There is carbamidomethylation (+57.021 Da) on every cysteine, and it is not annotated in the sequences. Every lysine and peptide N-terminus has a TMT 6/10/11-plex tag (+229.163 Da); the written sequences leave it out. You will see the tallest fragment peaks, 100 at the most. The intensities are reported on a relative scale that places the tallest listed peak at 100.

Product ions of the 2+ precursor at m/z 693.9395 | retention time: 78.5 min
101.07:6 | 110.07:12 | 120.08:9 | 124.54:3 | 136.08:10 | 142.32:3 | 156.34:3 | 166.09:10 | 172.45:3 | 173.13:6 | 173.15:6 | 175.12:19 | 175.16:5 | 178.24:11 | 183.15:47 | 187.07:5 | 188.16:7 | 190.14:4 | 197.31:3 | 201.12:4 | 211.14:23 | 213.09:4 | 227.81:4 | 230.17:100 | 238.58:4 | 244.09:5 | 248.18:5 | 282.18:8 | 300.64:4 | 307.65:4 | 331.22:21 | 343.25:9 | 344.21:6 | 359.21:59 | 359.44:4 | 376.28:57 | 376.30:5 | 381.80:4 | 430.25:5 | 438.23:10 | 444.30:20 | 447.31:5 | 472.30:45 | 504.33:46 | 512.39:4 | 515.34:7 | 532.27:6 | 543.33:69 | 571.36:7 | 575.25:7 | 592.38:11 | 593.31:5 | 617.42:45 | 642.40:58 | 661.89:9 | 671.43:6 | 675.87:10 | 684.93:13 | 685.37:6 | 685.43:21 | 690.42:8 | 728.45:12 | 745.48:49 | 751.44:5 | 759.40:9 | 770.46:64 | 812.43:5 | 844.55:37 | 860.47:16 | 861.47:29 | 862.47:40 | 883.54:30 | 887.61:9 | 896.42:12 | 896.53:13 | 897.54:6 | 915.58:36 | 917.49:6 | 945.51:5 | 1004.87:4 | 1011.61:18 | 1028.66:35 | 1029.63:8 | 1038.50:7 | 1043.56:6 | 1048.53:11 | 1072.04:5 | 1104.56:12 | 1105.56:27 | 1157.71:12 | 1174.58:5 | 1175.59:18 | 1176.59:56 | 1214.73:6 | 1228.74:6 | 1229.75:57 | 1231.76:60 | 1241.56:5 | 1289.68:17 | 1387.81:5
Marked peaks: 376.28 (y1), 504.33 (y2), 617.42 (y3), 745.48 (y4), 844.55 (y5), 915.58 (y6), 1028.66 (y7), 359.21 (b1), 472.30 (b2), 543.33 (b3), 642.40 (b4), 770.46 (b5), 883.54 (b6), 1011.61 (b7), 728.45 (y4-NH3), 331.22 (a1), 444.30 (a2), 515.34 (a3), 684.93 (precursor-H2O++), 685.43 (precursor-NH3++), 101.07 (imm. Q), 230.17 (whole tag)
Ranked matches:
1) ELAVQIQK, 99%
Mass error: -0.3 ppm
Share of listed intensity explained: 50%
Bonds covered: 7 of 7
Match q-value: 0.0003
From protein: RNA helicase (EIF4A3, A0ABI7Z4L7)
Position in protein: 117-124
Protein's organism: Felis catus
Observed mass: 1385.864 Da

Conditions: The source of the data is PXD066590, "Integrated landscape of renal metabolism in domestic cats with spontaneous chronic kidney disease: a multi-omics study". The specimen is from Felis catus. Sample conditions: material: kidney cortex. Proteins were digested with trypsin. Instrument | Orbitrap Fusion Lumos.